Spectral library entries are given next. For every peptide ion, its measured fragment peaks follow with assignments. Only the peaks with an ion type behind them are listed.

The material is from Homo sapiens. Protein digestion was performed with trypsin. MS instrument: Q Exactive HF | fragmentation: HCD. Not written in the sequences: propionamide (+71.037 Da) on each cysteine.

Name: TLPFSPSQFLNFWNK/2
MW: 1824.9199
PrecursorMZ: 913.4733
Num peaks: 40
129.103 19 y1-H2O
130.087 6 y1-NH3
147.113 10 y1
159.091 9 immonium W
185.092 6 int SP
187.144 51 a2
215.139 16 b2
217.134 66 int PF-CO
235.107 8 int FS
244.129 7 y2-NH3
245.129 56 int PF
261.156 25 y2
313.151 6 int PSQ
314.151 15 int PFS-H2O
332.161 76 int PFS
447.236 15 y3
460.220 5 int PSQF
594.305 13 y4
640.828 15 y10 2+
675.332 11 y11-H2O 2+
675.835 14 y11-NH3 2+
684.342 13 y11 2+
708.348 31 y5
797.892 6 y13-NH3 2+
806.405 28 y13 2+
821.433 19 y6
968.496 23 y7
1079.524 6 y8-NH3
1096.560 8 y8
1165.574 7 y9-H2O
1166.572 12 y9-NH3
1183.595 16 y9
1184.596 16 y9 isotope
1262.631 5 y10-H2O
1263.626 10 y10-NH3
1280.645 100 y10
1367.679 56 y11
1514.750 14 y12
1611.797 16 y13
1612.792 25 y13 isotope
Estimated probability: 0.99

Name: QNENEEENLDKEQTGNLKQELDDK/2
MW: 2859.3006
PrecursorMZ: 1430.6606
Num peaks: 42
262.139 3 y2
490.249 3 y4
598.210 5 b5-NH3
619.293 4 y5
727.250 2 b6-NH3
729.340 3 y6-H2O
730.323 4 y6-NH3
747.350 7 y6
875.449 6 y7
988.525 2 y8
1083.413 4 b9-NH3
1159.595 5 y10
1177.535 2 b20-NH3 2+
1197.474 3 b10-H2O
1198.458 2 b10-NH3
1215.476 3 b10
1245.086 4 y21 2+
1260.643 5 y11
1291.085 4 b22-H2O 2+
1291.582 12 b22-NH3 2+
1300.088 5 b22 2+
1309.611 2 y22 2+
1348.618 5 b23-H2O 2+
1349.096 14 b23-NH3 2+
1357.613 5 b23 2+
1358.110 12 y23-NH3 2+
1366.630 3 y23 2+
1371.670 4 y12-NH3
1388.714 3 y12
1421.657 24 precursor-H2O 2+
1422.148 100 precursor-NH3 2+
1455.594 4 b12-NH3
1472.606 2 b12
1499.724 3 y13-H2O
1517.748 6 y13
1583.649 2 b13-NH3
1645.845 12 y14
1760.879 6 y15
1855.783 2 b16-NH3
1873.923 2 y16
1987.983 4 y17
2096.959 4 b18-NH3
Estimated probability: 0.99

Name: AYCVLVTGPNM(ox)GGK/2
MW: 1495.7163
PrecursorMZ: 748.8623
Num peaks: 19
129.102 100 y1-H2O
130.087 18 y1-NH3
136.076 46 immonium Y
147.113 42 y1
207.113 10 a2
261.157 11 y3
262.086 10 int M(ox)GG
387.205 11 int CVL
409.153 17 b3
612.311 11 y7-CH4SO
619.290 13 y6
676.309 32 y7
713.357 25 y13 2+
740.351 17 precursor-NH3 2+
777.358 46 y8
812.424 15 y9-CH4SO
876.423 28 y9
925.511 11 y10-CH4SO
989.516 31 y10
Estimated probability: 0.99

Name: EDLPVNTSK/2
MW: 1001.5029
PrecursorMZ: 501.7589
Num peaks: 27
70.066 29 immonium P
72.082 6 immonium V
74.061 5 immonium T
84.045 43 immonium E-H2O
84.081 16 immonium K-NH3
86.097 100 immonium L/I
102.055 17 a1
129.102 22 y1-H2O
130.087 13 y1-NH3
147.113 23 y1
169.133 22 int PV-CO
197.128 14 int PV
217.082 8 a2
227.066 15 b2-H2O
234.145 4 y2
245.077 28 b2
311.173 6 int PVN
323.182 45 y6 2+
335.195 5 y3
358.162 4 b3
412.220 4 int PVNT
432.208 4 y4-NH3
449.236 19 y4
548.307 12 y5
627.343 3 y6-H2O
628.329 5 y6-NH3
645.356 62 y6
Estimated probability: 0.99